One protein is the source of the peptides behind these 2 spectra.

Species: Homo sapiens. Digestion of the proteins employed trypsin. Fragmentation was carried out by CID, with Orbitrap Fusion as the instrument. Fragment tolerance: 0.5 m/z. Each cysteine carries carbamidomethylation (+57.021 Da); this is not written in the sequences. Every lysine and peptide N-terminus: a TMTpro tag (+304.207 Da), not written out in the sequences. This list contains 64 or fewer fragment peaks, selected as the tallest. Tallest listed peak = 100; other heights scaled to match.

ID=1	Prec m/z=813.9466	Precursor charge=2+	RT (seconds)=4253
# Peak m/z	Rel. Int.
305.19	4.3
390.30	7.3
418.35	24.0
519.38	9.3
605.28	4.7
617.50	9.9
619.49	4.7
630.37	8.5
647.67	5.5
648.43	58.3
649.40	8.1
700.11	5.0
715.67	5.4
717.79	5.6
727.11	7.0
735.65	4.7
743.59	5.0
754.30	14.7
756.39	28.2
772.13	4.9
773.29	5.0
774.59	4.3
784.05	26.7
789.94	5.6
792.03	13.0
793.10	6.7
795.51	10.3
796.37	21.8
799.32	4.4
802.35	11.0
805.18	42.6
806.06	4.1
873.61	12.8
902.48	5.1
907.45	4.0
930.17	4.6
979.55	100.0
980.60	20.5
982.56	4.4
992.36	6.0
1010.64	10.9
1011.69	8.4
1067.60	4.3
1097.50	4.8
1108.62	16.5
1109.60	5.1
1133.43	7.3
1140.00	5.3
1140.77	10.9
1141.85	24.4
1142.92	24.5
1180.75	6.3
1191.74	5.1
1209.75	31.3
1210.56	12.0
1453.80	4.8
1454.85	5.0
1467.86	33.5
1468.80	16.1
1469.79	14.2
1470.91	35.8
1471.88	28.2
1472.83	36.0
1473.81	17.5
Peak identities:
- 390.30: y3
- 617.50: y6
- 754.30: y7
- 979.55: y9
- 1108.62: y10
- 1209.75: y11
- 605.28: y11^2
- 418.35: b1
- 519.38: b2
- 648.43: b3
- 873.61: b5
- 1010.64: b6
- 1067.60: b7
- 1180.75: b8
- 1191.74: y11-H2O
- 630.37: b3-H2O
- 982.56: a6
- 805.18: precursor-H2O^2
- 649.40: b3 iso1
- 980.60: y9 iso1
- 1011.69: b6 iso1
- 1109.60: y10 iso1
- 1210.56: y11 iso1
Candidate sequences:
* LTEPQHGLGSQR (99%)

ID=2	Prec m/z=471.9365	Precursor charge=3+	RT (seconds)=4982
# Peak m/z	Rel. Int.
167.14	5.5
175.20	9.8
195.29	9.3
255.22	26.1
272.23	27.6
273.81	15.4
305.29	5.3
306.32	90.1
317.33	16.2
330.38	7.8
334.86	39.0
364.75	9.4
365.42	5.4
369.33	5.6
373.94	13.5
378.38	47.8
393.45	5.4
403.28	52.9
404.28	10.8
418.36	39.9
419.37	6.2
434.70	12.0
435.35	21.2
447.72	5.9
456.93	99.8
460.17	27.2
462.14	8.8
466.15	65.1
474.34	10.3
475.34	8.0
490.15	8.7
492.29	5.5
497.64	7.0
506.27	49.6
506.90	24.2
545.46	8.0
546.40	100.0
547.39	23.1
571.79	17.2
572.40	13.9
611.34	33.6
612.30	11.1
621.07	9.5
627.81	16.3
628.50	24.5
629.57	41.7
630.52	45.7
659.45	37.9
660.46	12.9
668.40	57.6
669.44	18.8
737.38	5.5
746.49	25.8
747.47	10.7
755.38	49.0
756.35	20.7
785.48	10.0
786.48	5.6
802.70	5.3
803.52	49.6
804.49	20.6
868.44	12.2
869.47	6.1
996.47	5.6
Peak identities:
- 175.20: y1
- 272.23: y2
- 403.28: y3
- 474.34: y4
- 611.34: y5
- 306.32: y5^2
- 668.40: y6
- 334.86: y6^2
- 755.38: y7
- 378.38: y7^2
- 868.44: y8
- 434.70: y8^2
- 996.47: y9
- 418.36: b1
- 546.40: b2
- 659.45: b3
- 746.49: b4
- 373.94: b4^2
- 803.52: b5
- 506.27: b7^2
- 571.79: b8^2
- 255.22: y2-NH3
- 737.38: y7-H2O
- 369.33: y7-H2O^2
- 785.48: b5-H2O
- 393.45: b5-H2O^2
- 466.15: precursor-H2O^3
- 404.28: y3 iso1
- 419.37: b1 iso1
- 547.39: b2 iso1
- 612.30: y5 iso1
- 660.46: b3 iso1
- 669.44: y6 iso1
- 747.47: b4 iso1
- 756.35: y7 iso1
- 804.49: b5 iso1
- 869.47: y8 iso1
Candidate sequences:
* LQLSGHAMPR (99%)

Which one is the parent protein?
Stromal interaction molecule 1 (STIM1, Q13586).

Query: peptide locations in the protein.
LQLSGHAMPR (157-166), LTEPQHGLGSQR (503-514).

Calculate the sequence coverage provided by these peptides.
Of the 685 residues in the protein, the peptides cover 22, or 3%.